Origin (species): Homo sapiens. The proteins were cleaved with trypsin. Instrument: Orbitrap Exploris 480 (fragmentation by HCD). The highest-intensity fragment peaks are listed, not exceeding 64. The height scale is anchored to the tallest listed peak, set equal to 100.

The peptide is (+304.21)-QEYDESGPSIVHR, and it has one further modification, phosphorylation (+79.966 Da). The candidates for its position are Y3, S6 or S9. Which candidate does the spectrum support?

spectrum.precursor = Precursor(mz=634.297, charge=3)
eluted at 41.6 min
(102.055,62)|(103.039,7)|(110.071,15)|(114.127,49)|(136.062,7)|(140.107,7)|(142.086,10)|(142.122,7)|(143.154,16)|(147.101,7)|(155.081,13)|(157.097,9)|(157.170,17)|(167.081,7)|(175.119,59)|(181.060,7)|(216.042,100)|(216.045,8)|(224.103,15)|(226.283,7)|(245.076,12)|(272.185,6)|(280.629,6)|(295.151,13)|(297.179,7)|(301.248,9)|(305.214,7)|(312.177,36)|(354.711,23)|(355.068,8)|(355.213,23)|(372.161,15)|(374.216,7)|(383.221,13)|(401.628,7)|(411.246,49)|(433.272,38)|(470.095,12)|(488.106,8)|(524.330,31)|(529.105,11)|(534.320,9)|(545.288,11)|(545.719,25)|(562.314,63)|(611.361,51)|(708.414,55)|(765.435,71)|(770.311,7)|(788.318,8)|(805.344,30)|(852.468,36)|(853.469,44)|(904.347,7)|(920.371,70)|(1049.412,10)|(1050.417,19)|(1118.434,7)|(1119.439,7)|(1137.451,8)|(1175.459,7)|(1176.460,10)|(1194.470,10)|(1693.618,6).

So it is Y3: (+304.21)-QEY(+79.97)DESGPSIVHR. With the modification on Y3 there is a fit to b3 at 805.344, y8 at 852.468 and b4 at 920.371; with it on S6 there is not. The assignment to Y3 agrees with y6 at 708.414, y7 at 765.435 and b4 at 920.371, while the assignment to S9 does not.

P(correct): 99%
Fragment ions:
175.119: y1
312.177: y2
411.246: y3
524.330: y4
611.361: y5
708.414: y6
354.711: y6 2+
765.435: y7
383.221: y7 2+
852.468: y8
433.272: b1
562.314: b2
805.344: b3
920.371: b4
1049.412: b5
295.151: y2-NH3
297.179: y5-H2O 2+
374.216: y7-H2O 2+
545.288: b2-NH3
788.318: b3-NH3
1118.434: b6-H2O
1175.459: b7-H2O
534.320: a2
155.081: int GP
245.076: int DE
470.095: int EY(+79.97)D-H2O
488.106: int EY(+79.97)D
102.055: immonium E
110.071: immonium H
216.042: immonium Y(ph)
305.214: whole tag
1119.439: b6-H2O iso1
1176.460: b7-H2O iso1